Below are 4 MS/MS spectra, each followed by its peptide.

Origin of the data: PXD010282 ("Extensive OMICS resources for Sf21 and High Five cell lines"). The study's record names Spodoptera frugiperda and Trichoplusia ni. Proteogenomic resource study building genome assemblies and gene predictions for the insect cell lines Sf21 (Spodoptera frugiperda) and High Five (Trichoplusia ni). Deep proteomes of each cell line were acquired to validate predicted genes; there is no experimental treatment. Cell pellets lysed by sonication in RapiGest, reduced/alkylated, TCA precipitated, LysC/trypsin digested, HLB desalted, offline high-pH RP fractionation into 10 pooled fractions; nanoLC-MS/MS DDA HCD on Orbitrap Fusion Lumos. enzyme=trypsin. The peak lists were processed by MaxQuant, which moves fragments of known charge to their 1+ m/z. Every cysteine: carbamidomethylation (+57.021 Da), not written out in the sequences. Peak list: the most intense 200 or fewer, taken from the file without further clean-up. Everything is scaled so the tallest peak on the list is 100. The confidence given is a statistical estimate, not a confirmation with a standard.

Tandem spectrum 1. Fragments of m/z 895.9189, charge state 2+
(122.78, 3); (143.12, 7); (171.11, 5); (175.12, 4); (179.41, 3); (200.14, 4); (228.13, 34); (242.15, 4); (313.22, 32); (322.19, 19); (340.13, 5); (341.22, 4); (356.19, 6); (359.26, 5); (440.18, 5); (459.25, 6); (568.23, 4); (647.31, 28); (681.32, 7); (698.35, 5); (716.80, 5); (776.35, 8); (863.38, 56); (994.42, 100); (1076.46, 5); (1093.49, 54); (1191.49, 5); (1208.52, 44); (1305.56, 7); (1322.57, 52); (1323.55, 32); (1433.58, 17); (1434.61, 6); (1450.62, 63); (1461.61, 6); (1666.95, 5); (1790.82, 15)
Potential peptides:
* IGGIQNDVMSEGMHFR: 0.99
Modified residues: none
Chemical formula: C75H119N23O24S2
Precursor mass error: -0.4 ppm
Precursor neutral mass: 1789.823 Da
Annotated peaks: a2 = 143.12; b2 = 171.11; y1 = 175.12; a3 = 200.14; b3 = 228.13; IQ internal = 242.15; a4 = 313.22; y2 = 322.19; b4 = 341.22; IQN internal = 356.19; y3 = 459.25; y5 = 647.31; b7-NH3 = 681.32; b7 = 698.35; y12-H2O²⁺ = 716.80; y6 = 776.35; y7 = 863.38; y8 = 994.42; y9-NH3 = 1076.46; y9 = 1093.49; y10-NH3 = 1191.49; y10 = 1208.52; y11-NH3 = 1305.56; y11 = 1322.57; y12-NH3 = 1433.58; y12 = 1450.62

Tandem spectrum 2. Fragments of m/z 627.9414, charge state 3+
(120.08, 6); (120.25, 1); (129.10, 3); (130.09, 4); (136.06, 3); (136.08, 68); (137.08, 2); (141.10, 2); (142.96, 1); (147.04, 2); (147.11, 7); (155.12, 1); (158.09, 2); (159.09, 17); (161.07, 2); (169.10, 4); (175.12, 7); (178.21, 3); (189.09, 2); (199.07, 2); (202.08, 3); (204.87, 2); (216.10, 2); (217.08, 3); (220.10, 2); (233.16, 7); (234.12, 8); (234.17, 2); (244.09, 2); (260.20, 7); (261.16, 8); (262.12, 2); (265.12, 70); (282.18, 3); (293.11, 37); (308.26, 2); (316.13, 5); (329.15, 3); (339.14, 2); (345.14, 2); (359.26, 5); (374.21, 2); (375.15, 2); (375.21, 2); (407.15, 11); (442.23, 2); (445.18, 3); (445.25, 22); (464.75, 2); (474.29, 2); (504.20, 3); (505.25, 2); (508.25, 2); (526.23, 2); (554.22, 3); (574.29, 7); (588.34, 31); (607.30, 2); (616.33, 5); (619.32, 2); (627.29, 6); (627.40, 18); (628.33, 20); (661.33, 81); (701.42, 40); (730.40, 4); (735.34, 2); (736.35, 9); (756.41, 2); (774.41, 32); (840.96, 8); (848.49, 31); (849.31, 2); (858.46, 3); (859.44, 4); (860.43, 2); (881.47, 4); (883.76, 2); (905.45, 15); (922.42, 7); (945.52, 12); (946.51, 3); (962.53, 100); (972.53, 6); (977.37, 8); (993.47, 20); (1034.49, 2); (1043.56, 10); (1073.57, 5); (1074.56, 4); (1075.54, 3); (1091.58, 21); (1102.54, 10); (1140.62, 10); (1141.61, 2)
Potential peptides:
* GMWEESEQMLSEAQAR: 0.99
Modified residues: none
Chemical formula: C77H120N22O29S2
Precursor mass error: -0.5 ppm
Precursor neutral mass: 1880.802 Da
Annotated peaks: y1-NH3 = 158.09; imm. W = 159.09; a2 = 161.07; y1 = 175.12; EAQ internal = 329.15; SEQ internal = 345.14; y3 = 374.21; b3 = 375.15; y4 = 445.25; b4 = 504.20; y9-H2O²⁺ = 508.25; y5 = 574.29; y6 = 661.33; y7-H2O = 756.41; y7 = 774.41; b7 = 849.31; y8 = 905.45; b8 = 977.37

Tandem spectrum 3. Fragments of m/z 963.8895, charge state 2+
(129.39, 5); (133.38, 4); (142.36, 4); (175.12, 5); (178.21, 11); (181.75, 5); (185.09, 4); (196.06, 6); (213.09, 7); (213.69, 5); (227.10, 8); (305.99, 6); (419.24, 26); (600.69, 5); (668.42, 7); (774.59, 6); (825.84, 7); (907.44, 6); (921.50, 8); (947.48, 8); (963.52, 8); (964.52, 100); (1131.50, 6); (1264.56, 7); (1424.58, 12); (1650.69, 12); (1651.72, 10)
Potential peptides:
* EM[Oxidation]PECNENEMLDFPR: 0.90
Modified residues: oxidation on M2
Chemical formula: C78H119N21O30S3
Precursor mass error: +2.6 ppm
Precursor neutral mass: 1925.764 Da
Annotated peaks: y1 = 175.12; b2-CH4SO = 213.09; y3 = 419.24; y13²⁺ = 825.84; y7 = 907.44; y10 = 1264.56; y11 = 1424.58; y13 = 1650.69

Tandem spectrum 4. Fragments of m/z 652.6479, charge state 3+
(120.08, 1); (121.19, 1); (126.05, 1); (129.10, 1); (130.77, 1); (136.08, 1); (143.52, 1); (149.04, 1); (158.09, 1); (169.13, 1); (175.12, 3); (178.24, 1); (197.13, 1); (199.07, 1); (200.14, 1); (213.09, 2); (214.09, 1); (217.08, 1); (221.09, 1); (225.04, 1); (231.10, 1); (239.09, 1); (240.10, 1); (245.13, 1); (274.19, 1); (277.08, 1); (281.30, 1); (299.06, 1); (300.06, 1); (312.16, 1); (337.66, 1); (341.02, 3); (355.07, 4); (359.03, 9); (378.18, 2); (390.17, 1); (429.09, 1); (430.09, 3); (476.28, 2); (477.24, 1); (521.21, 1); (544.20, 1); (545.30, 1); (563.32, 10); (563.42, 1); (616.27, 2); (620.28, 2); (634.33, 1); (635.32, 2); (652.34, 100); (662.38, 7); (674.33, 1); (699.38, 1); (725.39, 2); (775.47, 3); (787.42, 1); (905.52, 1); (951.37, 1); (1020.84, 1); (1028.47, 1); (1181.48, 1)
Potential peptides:
* LM[Oxidation]EMVSEDTELVSTLSR: 0.90
* LMEM[Oxidation]VSEDTELVSTLSR: 0.05
These differ only in where the modification sits.
Modified residues: oxidation on M2
Chemical formula: C80H138N20O32S2
Precursor mass error: -0.4 ppm
Precursor neutral mass: 1954.922 Da
Annotated peaks (best match): y1-NH3 = 158.09; y1 = 175.12; b2-CH4SO = 197.13; SE-H2O internal = 199.07; TE-H2O internal = 213.09; TE-H2O internal+i = 214.09; SE internal = 217.08; TE internal = 231.10; y2-NH3 = 245.13; M[Oxidation]E internal = 277.08; b3 = 390.17; y4 = 476.28; b4 = 521.21; y5-H2O = 545.30; y5 = 563.32; b5 = 620.28; y6 = 662.38; y7 = 775.47; b8 = 951.37; b10 = 1181.48